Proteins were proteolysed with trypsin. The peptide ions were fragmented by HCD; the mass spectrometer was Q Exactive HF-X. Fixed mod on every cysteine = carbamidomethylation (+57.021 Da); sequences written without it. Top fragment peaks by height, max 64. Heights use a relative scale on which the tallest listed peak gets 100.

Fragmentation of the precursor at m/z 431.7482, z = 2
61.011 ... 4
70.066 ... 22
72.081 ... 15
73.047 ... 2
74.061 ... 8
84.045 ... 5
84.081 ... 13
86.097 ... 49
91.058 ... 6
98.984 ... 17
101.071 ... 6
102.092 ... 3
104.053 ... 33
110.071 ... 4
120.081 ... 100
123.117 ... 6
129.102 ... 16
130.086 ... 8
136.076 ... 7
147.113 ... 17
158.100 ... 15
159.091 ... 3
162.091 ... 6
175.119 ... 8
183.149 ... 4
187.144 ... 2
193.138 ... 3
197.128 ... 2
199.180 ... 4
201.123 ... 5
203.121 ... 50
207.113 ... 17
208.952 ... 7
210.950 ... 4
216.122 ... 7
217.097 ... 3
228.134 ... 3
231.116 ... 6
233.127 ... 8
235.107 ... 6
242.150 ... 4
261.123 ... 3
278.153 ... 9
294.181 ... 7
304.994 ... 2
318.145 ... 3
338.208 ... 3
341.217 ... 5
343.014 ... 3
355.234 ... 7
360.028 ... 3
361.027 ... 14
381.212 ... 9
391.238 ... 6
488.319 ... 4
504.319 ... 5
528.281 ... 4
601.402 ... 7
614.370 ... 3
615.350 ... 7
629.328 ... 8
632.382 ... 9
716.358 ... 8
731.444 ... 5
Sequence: MVQLLMK (0.99)
Mass error: +0.3 ppm | Matched intensity: 43% | Bond coverage: 6 of 6 | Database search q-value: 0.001 | Precursor neutral mass: 861.482 Da
Peak labels: imm V at 72.081, imm Q-NH3 at 84.045, imm K-NH3 at 84.081, imm L/I at 86.097, imm Q at 101.071, imm M at 104.053, y1-H2O at 129.102, y1-NH3 at 130.086, y1 at 147.113, a2 at 203.121, b2 at 231.116, y2-NH3 at 261.123, y2 at 278.153, internal VQL at 341.217, internal QLL at 355.234, y3 at 391.238, y4 at 504.319, y5-NH3 at 615.350, y5 at 632.382, y6 at 731.444